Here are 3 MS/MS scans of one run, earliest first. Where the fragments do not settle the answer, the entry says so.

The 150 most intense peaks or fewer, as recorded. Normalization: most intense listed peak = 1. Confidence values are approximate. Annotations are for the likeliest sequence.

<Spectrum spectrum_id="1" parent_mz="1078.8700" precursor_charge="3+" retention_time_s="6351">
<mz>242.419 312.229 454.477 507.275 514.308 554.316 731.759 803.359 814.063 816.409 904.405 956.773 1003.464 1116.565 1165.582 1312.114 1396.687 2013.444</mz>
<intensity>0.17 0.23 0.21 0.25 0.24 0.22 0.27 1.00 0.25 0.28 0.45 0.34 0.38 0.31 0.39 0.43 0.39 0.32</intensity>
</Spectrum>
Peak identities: 803.359: y7, 904.405: y8, 1165.582: b23++, 1003.464: y9, 1116.565: y10, 514.308: b5, 312.229: b3
Proposed sequence: LVVMAVSEHIENAGVHSGDATLVTPAQDMNK via the M+1 peak (confidence 60%)
Precursor neutral mass: 3233.588 Da (M+1 peak)

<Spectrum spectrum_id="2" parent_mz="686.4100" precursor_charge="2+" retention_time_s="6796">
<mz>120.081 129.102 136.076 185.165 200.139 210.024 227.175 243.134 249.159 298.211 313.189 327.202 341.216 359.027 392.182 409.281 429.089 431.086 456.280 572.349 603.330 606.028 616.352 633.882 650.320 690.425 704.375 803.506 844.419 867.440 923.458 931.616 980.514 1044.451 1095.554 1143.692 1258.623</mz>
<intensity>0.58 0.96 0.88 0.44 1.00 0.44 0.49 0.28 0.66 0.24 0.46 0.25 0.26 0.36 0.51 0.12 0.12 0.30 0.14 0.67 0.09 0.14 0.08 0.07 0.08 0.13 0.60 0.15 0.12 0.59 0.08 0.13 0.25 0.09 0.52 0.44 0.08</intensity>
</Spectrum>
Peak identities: 200.139: a2, 572.349: y10++, 120.081: F immonium, 1143.692: y10, 298.211: internal-LLA, 803.506: y7, 690.425: y6, 931.616: y8
Proposed sequence: NIPDKLFLLAAR via the M+1 peak (confidence 80%)
Precursor neutral mass: 1370.805 Da (M+1 peak)

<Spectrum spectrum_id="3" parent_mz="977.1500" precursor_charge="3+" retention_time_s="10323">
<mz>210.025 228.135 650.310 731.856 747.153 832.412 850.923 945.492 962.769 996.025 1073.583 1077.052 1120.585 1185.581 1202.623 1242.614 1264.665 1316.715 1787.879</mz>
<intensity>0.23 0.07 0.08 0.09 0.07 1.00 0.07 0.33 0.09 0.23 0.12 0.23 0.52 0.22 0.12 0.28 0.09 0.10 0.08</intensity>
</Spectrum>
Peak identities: 832.412: y7, 1120.585: y19++, 945.492: y8, 1077.052: y18++, 1185.581: y10-NH3, 1202.623: y10, 1073.583: y9, 228.135: b3
Proposed sequence: LGGSMNESYLDEGFLLEKLPGMFQPR via the M+1 peak (confidence 60%) or LGGSMN(+0.98)ESYLDEGFLLEKLPGMFQPR (confidence 30%)
The 1 Da shift has two readings: isotope or deamidation.
Precursor neutral mass: 2928.428 Da (M+1 peak)

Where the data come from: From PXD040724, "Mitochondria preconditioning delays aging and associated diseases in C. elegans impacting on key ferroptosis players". The sample was sourced from Caenorhabditis elegans. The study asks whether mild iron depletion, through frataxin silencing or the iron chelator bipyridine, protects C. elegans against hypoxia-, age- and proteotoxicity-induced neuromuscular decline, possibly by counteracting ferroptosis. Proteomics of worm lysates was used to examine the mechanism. Recorded for this sample: material: whole worms; extract: tryptic digest of worm lysate. Cleaved with trypsin. Data were collected on Q Exactive.